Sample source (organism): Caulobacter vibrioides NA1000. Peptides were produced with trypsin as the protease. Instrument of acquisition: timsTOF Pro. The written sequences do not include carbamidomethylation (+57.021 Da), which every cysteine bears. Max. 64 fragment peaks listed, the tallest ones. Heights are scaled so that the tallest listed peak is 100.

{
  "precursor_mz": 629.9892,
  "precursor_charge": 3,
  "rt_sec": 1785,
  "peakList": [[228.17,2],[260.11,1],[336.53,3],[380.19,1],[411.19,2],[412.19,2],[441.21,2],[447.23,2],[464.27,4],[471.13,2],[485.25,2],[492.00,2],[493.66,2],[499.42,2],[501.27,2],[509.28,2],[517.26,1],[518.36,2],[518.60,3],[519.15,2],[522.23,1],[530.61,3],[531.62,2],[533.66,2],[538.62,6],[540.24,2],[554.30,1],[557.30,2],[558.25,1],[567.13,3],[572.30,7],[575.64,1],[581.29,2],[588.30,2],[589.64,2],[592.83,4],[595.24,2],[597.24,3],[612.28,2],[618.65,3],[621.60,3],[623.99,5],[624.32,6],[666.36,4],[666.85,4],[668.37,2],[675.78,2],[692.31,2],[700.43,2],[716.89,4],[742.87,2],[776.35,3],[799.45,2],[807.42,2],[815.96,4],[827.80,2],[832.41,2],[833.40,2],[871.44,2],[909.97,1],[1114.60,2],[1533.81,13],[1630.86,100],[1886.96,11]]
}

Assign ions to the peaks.
| m/z | ion |
|---|---|
| 572.30 | y6 |
| 464.27 | y9++ +QVK |
| 557.30 | y10++ +W |
| 592.83 | y11++ +A |
| 666.36 | y12++ +F |
| 716.89 | y13++ +T |
| 1533.81 | y14 +T |
| 1630.86 | y15 +P |
| 871.44 | b17++ |
| 554.30 | y6-H2O |
| 807.42 | y15-NH3++ |
| 623.99 | prec-H2O+++ |
| 624.32 | prec-NH3+++ |
| 228.17 | int(VK) |
| 485.25 | int(AWQV) |

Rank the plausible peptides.
- AGEPTTFAWQVKPGAEAK | 0.99

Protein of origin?
Stalk-specific protein X (stpX, A0A0H3C927), residues 285 to 302.

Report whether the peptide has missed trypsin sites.
None present.

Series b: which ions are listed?
b17.

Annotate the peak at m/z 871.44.
m/z 871.44, ion b17++, the first 17 residues (AGEPTTFAWQVKPGAEA), charge 2+.